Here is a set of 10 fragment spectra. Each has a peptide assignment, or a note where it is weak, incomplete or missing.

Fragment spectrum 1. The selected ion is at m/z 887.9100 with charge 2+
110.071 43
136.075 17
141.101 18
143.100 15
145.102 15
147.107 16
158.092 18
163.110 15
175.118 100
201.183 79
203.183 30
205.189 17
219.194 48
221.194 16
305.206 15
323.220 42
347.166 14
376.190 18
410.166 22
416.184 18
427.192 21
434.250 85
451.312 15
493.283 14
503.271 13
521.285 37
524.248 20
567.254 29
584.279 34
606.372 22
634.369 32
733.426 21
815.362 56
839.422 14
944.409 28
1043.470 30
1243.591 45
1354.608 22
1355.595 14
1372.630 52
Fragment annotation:
y1 +R 175.118
y3 +GD 347.166
b1 +[iTRAQ8plex]-E 434.250
b2 +S 521.285
b3 +L 634.369
y1-NH3 158.092
y4-H3PO4 416.184
y6-H3PO4 584.279
y9-H3PO4 815.362
y10-H3PO4 944.409
y11-H3PO4 1043.470
y13-H3PO4 1243.591
b2-H2O 503.271
a3 606.372
Best match: [iTRAQ8plex]-ESLVEGSSPAS[Phospho]GDR
Confidence: 0.90
Monoisotopic mass: 1773.8089 Da
Precursor error: -1.9 ppm

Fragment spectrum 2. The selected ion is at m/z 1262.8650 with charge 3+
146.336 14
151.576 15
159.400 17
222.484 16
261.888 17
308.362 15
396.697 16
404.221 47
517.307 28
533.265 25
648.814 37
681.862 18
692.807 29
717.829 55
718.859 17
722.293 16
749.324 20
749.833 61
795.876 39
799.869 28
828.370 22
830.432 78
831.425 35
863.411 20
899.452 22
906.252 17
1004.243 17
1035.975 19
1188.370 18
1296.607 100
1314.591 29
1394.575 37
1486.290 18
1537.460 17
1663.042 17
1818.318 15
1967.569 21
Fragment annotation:
y4 404.221
y5 +L 517.307
y8 +PSE 830.432
y13 1394.575
b6++ 533.265
b9++ +M[Oxidation]GD 692.807
b10++ +N 749.833
y9-H3PO4 899.452
y13-H3PO4 1296.607
y13-H3PO4++ 648.814
Best match: [iTRAQ8plex]-M[Oxidation]FTIHDM[Oxidation]GDNVGYTSEEEPGNES[Phospho]PSELTAGR
Confidence: 0.90
Monoisotopic mass: 3785.6017 Da
Precursor error: -7.5 ppm

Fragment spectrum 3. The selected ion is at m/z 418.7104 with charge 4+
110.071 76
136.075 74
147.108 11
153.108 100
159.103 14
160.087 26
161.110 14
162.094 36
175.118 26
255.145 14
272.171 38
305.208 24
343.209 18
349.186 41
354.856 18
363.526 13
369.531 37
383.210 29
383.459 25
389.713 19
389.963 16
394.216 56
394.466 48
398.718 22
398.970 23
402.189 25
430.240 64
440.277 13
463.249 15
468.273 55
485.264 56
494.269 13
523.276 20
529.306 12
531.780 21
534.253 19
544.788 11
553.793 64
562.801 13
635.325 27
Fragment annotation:
y1 +R 175.118
y2 +P 272.171
y3 +A 343.209
y4 +S 430.240
y5 +V 529.306
y9++ 534.253
y10+++ +H 402.189
b1 +[iTRAQ8plex]-Y 468.273
y2-NH3 255.145
y9-H3PO4++ 485.264
y10-H3PO4++ 553.793
b6-H3PO4++ 523.276
a1 440.277
precursor-H3PO4++++ 394.216
immonium H 110.071
immonium Y 136.075
precursor-H3PO4++++ isotope 394.466
Best match: [iTRAQ8plex]-YHNRTS[Phospho]VSAPR
Confidence: 0.70
Alternative assignments: [iTRAQ8plex]-YHNRT[Phospho]SVSAPR (0.30)
The fragments leave the site open.

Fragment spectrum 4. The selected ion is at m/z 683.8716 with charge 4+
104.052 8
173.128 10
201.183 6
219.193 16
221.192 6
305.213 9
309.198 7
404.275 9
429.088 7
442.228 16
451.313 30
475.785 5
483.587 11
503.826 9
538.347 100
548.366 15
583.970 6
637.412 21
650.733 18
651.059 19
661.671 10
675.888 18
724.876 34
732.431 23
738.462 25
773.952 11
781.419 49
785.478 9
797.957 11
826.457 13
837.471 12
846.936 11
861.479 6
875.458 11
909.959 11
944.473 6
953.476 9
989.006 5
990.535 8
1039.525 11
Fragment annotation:
y1 +K[iTRAQ8plex] 451.313
y2 +S 538.347
y3 +V 637.412
y4 +T 738.462
b7++ 724.876
b8++ +L 781.419
b9++ +M 846.936
b10++ +G 875.458
b4-H3PO4++ 503.826
b7-H3PO4++ 675.888
b8-H3PO4++ 732.431
b9-H3PO4++ 797.957
b10-H3PO4++ 826.457
b11-H2O++ 909.959
b12-H2O++ 953.476
b13-H2O++ 989.006
b14-H2O++ 1039.525
immonium M 104.052
Best match: [iTRAQ8plex]-S[Phospho]K[iTRAQ8plex]SITQDLMGSSATVSK[iTRAQ8plex]
Confidence: 0.70
Alternative assignments: [iTRAQ8plex]-SK[iTRAQ8plex]S[Phospho]ITQDLMGSSATVSK[iTRAQ8plex] (0.25)
The fragments leave the site open.

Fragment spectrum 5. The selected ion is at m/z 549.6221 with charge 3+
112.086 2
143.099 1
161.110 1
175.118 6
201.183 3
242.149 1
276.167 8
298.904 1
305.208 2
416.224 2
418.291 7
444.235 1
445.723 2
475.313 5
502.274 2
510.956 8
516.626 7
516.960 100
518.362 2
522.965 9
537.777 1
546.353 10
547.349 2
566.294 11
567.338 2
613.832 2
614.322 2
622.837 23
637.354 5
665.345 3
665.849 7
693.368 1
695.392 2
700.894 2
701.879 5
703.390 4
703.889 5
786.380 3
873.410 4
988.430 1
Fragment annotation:
y1 +R 175.118
y2 +T 276.167
y9 988.430
b1 +[iTRAQ8plex]-L 418.291
b2 +G 475.313
b3 +A 546.353
b9++ 567.338
y4-H3PO4 416.224
y9-H3PO4++ 445.723
y10-H3PO4++ 502.274
y11-H3PO4++ 537.777
y12-H3PO4++ 566.294
b11-H3PO4++ 637.354
a3 518.362
precursor-H3PO4+++ 516.960
GAL internal 242.149
immonium R-NH3 112.086
Best match: [iTRAQ8plex]-LGALSGSSRAS[Phospho]TR
Confidence: 0.75
Alternative assignments: [iTRAQ8plex]-LGALS[Phospho]GSSRASTR (0.05); [iTRAQ8plex]-LGALSGSS[Phospho]RASTR (0.05); [iTRAQ8plex]-LGALSGS[Phospho]SRASTR (0.05)
The fragments leave the site open.

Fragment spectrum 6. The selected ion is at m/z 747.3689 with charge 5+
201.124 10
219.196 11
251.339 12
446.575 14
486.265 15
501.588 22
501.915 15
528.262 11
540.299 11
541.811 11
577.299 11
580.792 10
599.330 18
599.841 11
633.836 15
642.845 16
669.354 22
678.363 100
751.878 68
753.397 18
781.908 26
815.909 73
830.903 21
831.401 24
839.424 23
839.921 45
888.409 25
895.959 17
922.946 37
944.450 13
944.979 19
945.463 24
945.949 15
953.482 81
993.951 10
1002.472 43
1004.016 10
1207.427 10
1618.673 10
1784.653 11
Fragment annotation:
y11++ 830.903
y12++ +D 888.409
y14++ +DI 1002.472
b4++ 541.811
b5++ +D 599.330
b6++ +S 642.845
b7++ +A 678.363
b8++ +M[Oxidation] 751.878
b9++ +Q 815.909
b11++ +VD 922.946
y10-H3PO4++ 753.397
y11-H3PO4++ 781.908
y12-H3PO4++ 839.424
y13-H3PO4++ 895.959
y14-H3PO4++ 953.482
y14-NH3++ 993.951
b6-H2O++ 633.836
b7-H2O++ 669.354
y11++ isotope 831.401
y12-H3PO4++ isotope 839.921
Best match: [iTRAQ8plex]-TK[iTRAQ8plex]EDDSAM[Oxidation]QVDIDGT[Phospho]DFSK[iTRAQ8plex]SEHIR
Confidence: 0.40
Alternative assignments: [iTRAQ8plex]-TK[iTRAQ8plex]EDDSAM[Oxidation]QVDIDGTDFSK[iTRAQ8plex]S[Phospho]EHIR (0.35); [iTRAQ8plex]-TK[iTRAQ8plex]EDDSAM[Oxidation]QVDIDGTDFS[Phospho]K[iTRAQ8plex]SEHIR (0.15)
The fragments leave the site open.

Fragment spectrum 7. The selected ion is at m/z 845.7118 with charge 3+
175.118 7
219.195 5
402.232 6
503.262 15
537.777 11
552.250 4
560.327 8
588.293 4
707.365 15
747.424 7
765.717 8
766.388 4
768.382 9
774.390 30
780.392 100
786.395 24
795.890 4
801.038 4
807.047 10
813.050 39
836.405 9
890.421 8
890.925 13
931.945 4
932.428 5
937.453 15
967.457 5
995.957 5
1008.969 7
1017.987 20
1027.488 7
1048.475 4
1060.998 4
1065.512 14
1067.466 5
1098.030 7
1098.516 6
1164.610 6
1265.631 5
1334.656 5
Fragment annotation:
y1 +R 175.118
y7 707.365
y8 +E 836.405
y9 +T 937.453
y10 +Q 1065.512
y12 +TV 1265.631
b7++ 552.250
y10-NH3 1048.475
y13-H3PO4 1334.656
y17-H3PO4++ 890.421
b3-H3PO4 560.327
b5-H3PO4++ 402.232
b7-H3PO4++ 503.262
precursor-H3PO4+++ 813.050
y17-H3PO4++ isotope 890.925
Best match: [iTRAQ8plex]-T[Phospho]ATSRSDS[Phospho]TVQTEGTTATTR
Confidence: 0.40
Alternative assignments: [iTRAQ8plex]-TAT[Phospho]SRSDS[Phospho]TVQTEGTTATTR (0.35); [iTRAQ8plex]-TATS[Phospho]RSDS[Phospho]TVQTEGTTATTR (0.05)
The fragments leave the site open.

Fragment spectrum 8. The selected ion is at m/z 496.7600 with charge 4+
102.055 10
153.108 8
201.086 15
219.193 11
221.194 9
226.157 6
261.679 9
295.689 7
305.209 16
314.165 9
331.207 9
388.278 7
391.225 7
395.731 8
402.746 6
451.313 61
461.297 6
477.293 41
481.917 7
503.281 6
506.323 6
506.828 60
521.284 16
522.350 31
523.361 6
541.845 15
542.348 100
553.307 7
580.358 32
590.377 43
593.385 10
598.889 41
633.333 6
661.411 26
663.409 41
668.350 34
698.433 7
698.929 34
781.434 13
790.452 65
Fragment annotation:
y1 +K[iTRAQ8plex] 451.313
y2 +A 522.350
y2++ 261.679
y3 +A 593.385
b2 +[iTRAQ8plex]-DT 521.284
b3 +F 668.350
b4 +L 781.434
y6-H3PO4++ 402.746
y9-H3PO4++ 553.307
immonium E 102.055
cleaved tag 305.209
Best match: [iTRAQ8plex]-DTFLAETAS[Phospho]AAAK[iTRAQ8plex]
Confidence: 0.75
Alternative assignments: [iTRAQ8plex]-DTFLAET[Phospho]ASAAAK[iTRAQ8plex] (0.25)
The fragments leave the site open.

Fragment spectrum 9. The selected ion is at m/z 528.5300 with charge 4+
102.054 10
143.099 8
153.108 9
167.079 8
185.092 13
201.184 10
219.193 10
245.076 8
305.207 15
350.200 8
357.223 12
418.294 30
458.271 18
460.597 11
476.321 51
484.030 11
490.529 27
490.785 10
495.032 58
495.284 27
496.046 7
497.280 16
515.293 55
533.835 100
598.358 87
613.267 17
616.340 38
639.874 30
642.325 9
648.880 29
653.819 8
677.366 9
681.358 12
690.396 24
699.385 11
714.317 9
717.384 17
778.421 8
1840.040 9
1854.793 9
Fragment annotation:
y5 613.267
y6 +T 714.317
b1 +[iTRAQ8plex]-L 418.294
b3++ +TK[iTRAQ8plex] 476.321
b4++ +D 533.835
b5++ +E 598.358
b6++ +T 648.880
y3-H3PO4 357.223
y4-H3PO4 458.271
y5-H3PO4 515.293
y6-H3PO4 616.340
y7-H3PO4 717.384
b6-H2O++ 639.874
b7-H2O++ 690.396
DE internal 245.076
TK[iTRAQ8plex]DE internal 778.421
immonium E 102.054
Best match: [iTRAQ8plex]-LTK[iTRAQ8plex]DETTTGTLS[Phospho]R
Confidence: 0.90
Monoisotopic mass: 2110.1132 Da
Precursor error: -10.6 ppm

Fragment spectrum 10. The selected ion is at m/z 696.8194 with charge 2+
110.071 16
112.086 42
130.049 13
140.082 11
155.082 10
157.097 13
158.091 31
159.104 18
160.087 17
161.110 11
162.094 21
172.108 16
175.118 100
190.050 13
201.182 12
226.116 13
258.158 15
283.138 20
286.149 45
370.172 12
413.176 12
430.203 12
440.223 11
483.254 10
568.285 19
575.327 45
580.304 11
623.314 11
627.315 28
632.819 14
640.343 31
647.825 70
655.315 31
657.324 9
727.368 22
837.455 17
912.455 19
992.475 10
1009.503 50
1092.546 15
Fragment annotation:
y1 +R 175.118
y7++ 413.176
b1 +[Acetyl]-S 130.049
b2 +R 286.149
b4 +PG 440.223
b5 +Q 568.285
b6 +S 655.315
y1-NH3 158.091
y4-H3PO4 430.203
y6-H3PO4 640.343
y7-H3PO4 727.368
y9-H3PO4 912.455
y10-H3PO4 1009.503
a2 258.158
a6 627.315
precursor-H3PO4++ 647.825
PG internal 155.082
PGQ internal 283.138
PGQS internal 370.172
PGQSPL internal 580.304
immonium R-NH3 112.086
Best match: [Acetyl]-SRPGQSPLS[Phospho]GER
Confidence: 0.99
Monoisotopic mass: 1391.6195 Da
Precursor error: +3.4 ppm

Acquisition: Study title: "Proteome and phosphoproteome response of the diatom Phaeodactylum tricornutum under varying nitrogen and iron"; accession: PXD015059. Organism of origin: Phaeodactylum tricornutum. Digestion enzyme: trypsin. The mass spectrometer was LTQ Orbitrap Velos.